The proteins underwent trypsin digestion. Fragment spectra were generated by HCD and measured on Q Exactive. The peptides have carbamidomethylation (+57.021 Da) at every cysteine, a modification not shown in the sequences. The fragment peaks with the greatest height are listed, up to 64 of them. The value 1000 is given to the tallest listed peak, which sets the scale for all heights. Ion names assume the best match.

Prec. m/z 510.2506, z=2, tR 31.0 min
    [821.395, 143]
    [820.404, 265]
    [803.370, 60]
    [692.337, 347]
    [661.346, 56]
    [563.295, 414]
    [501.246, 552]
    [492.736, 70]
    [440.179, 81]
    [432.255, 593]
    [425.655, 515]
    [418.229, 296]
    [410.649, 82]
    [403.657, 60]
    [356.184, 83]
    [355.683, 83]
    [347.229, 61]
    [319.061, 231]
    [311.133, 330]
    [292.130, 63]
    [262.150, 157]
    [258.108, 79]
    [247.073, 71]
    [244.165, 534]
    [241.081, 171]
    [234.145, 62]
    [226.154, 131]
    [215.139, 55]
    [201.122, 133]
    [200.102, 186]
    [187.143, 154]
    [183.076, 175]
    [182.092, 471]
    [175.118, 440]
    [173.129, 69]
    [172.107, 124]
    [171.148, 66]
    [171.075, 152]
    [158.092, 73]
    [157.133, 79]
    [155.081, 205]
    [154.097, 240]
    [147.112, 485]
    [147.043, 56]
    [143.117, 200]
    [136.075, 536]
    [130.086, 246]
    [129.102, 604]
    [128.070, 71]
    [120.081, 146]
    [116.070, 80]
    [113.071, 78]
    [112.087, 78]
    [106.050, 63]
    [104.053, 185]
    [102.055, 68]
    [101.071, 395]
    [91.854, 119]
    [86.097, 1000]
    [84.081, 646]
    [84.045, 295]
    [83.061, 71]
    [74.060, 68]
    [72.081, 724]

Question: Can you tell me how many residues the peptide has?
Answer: Residue count: 9.

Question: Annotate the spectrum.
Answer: y1 at 175.12 | y2 at 262.15 | y4 at 432.26 | y5 at 563.30 | y6 at 692.34 | b2 at 200.10 | y1-NH3 at 158.09 | y7-NH3 at 803.37 | b2-H2O at 182.09 | b2-NH3 at 183.08 | b3-NH3 at 311.13 | b4-NH3 at 440.18 | a1 at 101.07 | a2 at 172.11 | parent-H2O 2+ at 501.25 | int LS-CO at 173.13 | int LS at 201.12 | int QE at 258.11 | E-H2O immonium at 84.05 | L/I immonium at 86.10 | E immonium at 102.06 | M immonium at 104.05 | R-NH3 immonium at 112.09

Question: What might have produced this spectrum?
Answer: {"QAQEMGLSR": 0.99}

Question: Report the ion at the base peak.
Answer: The peak at m/z 86.097 comes from L/I immonium, that is, the immonium ion of leucine or isoleucine.

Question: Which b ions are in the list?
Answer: b2.

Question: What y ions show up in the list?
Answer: y1, y2, y4, y5 and y6.

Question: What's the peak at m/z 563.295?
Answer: The ion y5 gives the peak at m/z 563.295; it corresponds to the last 5 residues (MGLSR), charge 1+.